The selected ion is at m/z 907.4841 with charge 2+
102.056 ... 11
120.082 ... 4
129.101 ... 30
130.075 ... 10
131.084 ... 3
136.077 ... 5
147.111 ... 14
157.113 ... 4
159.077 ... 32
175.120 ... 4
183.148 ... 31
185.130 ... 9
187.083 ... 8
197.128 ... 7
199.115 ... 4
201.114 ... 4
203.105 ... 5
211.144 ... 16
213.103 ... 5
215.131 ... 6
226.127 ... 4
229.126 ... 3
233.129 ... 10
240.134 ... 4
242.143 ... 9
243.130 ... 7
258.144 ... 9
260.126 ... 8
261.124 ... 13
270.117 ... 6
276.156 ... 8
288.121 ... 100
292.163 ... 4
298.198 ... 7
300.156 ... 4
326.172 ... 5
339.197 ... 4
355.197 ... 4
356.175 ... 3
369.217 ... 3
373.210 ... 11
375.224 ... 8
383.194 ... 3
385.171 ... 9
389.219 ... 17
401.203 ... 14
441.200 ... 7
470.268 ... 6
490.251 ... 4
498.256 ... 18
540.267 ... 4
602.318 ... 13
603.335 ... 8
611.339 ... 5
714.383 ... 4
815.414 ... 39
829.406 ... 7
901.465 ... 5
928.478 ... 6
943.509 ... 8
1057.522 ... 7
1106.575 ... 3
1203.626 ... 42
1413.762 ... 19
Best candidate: TGEIPIPYKPDIDVEK [very high, 99%]
Explained intensity: 75%
Backbone bonds with an ion: 13 of 15
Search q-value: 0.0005
Measured neutral mass: 1812.954 Da
Order not shown by the fragments: T1-G2, P10-D11
Peak labels:
  102.06 E immonium
  129.10 y1-H2O+
  136.08 Y immonium
  147.11 y1+
  159.08 b2+
  183.15 internal-IP-CO
  211.14 internal-IP
  233.13 internal-PY-CO
  258.14 y2-H2O+
  260.13 a3+
  261.12 internal-PY
  276.16 y2+
  288.12 b3+
  300.16 internal-GEI
  326.17 internal-PDI
  373.21 a4+
  375.22 y3+
  383.19 b4-H2O+
  389.22 internal-PYK
  401.20 b4+
  441.20 internal-PDID
  490.25 y4+
  498.26 b5+
  540.27 internal-PDIDV
  602.32 y10++
  603.34 y5+
  611.34 b6+
  714.38 internal-PYKPDI
  815.41 y7+
  943.51 y8+
  1106.58 y9+
  1203.63 y10+
  1413.76 y12+

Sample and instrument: The sample was taken from Solanum tuberosum. The digest was prepared with trypsin. The peptides were measured on Q Exactive.